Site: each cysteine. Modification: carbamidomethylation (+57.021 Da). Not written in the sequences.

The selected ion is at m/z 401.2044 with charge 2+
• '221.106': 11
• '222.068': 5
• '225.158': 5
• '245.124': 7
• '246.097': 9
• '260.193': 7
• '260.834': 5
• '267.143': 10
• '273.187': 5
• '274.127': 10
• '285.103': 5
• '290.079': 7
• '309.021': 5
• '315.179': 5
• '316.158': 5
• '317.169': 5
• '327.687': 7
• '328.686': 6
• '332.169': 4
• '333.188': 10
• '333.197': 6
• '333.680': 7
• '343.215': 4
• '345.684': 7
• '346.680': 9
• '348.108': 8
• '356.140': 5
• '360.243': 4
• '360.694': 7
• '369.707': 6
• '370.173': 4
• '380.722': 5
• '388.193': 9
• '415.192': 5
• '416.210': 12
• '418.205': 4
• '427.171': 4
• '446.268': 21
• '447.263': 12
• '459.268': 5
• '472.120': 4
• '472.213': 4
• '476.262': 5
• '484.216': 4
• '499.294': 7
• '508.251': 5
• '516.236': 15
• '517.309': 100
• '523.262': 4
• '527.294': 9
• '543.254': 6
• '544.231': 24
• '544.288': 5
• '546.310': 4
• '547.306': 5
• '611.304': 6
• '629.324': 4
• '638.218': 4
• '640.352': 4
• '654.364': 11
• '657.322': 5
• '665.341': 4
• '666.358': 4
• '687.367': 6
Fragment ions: y3 +ASR (333.188); y4 +I (446.268); y5 +A (517.309); y6 +H (654.364); y6++ (327.687); b2 +M[+15.9949]H (285.103); b3 +A (356.140); y2-NH3 (245.124); y3-H2O (315.179); y3-NH3 (316.158); y5-H2O (499.294); b5-CH4SO (476.262)
Possible sequences:
#1 M[+15.9949]HAIASR (confident, 99%)
Elemental formula: C32H56N12O10S | Theoretical neutral mass: 800.3963 Da | Precursor mass error: -2.6 ppm | Share of listed intensity explained: 36% | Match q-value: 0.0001 | Neutral mass: 800.394 Da | Order taken from the database: A5-R7

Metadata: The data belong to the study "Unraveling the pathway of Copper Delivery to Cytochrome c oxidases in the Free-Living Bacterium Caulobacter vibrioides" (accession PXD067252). Derived from Caulobacter vibrioides NA1000. Protein cleavage by trypsin. Acquisition was done on timsTOF Pro.